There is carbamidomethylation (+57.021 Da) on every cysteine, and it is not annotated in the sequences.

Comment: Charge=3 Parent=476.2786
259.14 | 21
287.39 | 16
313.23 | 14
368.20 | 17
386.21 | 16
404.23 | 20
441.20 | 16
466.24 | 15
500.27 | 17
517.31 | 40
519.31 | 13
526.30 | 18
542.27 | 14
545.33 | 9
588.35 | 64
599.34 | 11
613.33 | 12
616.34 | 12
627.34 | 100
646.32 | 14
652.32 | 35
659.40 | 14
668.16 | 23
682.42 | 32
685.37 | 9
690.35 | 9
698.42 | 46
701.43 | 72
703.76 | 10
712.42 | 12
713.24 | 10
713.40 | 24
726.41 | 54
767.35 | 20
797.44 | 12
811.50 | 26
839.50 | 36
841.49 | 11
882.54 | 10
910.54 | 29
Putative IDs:
- LIRDEVLALQTR [90%]
Modifications: none
Monoisotopic mass: 1425.8304 Da
Matched intensity: 53%
Order taken from the database: L1-E5, Q10-R12
Peak labels: 404.23 -> y3 +QTR, 517.31 -> y4 +L, 588.35 -> y5 +A, 701.43 -> y6 +L, 627.34 -> b5, 726.41 -> b6 +V, 839.50 -> b7 +L, 910.54 -> b8 +A, 259.14 -> y2-NH3, 386.21 -> y3-H2O, 698.42 -> a6, 882.54 -> a8

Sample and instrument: Digestion protease: trypsin. Acquisition instrument: timsTOF Pro.